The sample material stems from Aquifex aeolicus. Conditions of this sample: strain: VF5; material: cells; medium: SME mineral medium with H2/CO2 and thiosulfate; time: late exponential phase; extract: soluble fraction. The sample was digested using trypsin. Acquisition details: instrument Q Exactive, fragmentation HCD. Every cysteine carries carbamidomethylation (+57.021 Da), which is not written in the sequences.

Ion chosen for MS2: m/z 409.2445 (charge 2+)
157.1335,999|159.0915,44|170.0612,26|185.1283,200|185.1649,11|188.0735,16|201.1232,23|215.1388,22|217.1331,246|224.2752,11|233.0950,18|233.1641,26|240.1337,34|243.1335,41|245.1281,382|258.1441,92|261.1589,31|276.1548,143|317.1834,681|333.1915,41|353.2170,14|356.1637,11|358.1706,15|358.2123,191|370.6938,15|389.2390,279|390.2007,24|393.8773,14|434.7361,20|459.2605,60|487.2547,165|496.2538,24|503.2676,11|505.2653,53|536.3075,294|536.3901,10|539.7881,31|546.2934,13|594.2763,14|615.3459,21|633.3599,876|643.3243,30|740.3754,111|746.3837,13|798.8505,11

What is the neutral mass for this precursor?
The m/z less the proton mass (1.00728), all multiplied by 2, is 816.474 Da.

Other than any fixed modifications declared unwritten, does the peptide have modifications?
No, there is none to report.

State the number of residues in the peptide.
Residues: 7.

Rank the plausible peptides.
1. AIPFLEK | 95%

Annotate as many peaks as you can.
157.13  a2
633.36  y5
317.18  y5(2+)
245.13  int(PF)
536.31  y4
389.24  y3
217.13  int(PF-28)
185.13  b2
358.21  int(IPF)
487.25  int(PFLE)
276.15  y2
258.14  y2-18
243.13  int(LE)
261.16  int(FL)
233.16  int(FL-28)
390.20  int(FLE)
215.14  int(LE-28)
615.35  y5-18

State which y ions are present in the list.
y2, y3, y4 and y5.

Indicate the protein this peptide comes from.
Glutamate--tRNA ligase (gltX, O67271), residues 331 to 337.

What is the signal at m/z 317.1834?
The peak at m/z 317.1834 belongs to y5(2+), i.e. the last 5 residues (PFLEK), charge 2+.